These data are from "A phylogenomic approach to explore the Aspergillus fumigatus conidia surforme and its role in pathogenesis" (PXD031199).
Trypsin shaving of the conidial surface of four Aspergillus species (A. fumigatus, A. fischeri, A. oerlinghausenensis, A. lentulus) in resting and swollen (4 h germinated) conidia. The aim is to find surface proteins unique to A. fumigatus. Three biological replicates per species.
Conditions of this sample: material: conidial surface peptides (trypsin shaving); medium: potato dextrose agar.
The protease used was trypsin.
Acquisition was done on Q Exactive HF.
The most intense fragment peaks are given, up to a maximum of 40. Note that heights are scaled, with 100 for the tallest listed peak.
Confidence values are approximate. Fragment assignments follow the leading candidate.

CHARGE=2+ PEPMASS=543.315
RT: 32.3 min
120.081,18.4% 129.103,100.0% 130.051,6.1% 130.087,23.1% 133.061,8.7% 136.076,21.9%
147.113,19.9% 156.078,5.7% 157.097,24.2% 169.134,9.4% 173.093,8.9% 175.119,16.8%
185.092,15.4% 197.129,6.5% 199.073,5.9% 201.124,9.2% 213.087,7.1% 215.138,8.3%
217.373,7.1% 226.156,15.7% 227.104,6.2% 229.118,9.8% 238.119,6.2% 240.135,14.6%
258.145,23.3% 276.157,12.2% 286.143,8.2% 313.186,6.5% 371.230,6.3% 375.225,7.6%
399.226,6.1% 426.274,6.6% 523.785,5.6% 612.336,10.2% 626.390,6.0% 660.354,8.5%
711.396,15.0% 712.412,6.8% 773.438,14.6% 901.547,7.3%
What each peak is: 147.11 = y1, 276.16 = y2, 375.23 = y3, 660.35 = y6, 773.44 = y7, 901.55 = y8, 185.09 = b2, 313.19 = b3, 426.27 = b4, 612.34 = b6, 711.40 = b7, 129.10 = y1-H2O, 130.09 = y1-NH3, 258.15 = y2-H2O, 157.10 = a2, 399.23 = internal-IDAV
Proposed peptide: SPKIDAVVEK - weak, 50% / SPKLDAVVEK - weak, 50%
The sequence fits with Ile and with Leu.
Precursor neutral mass: 1084.615 Da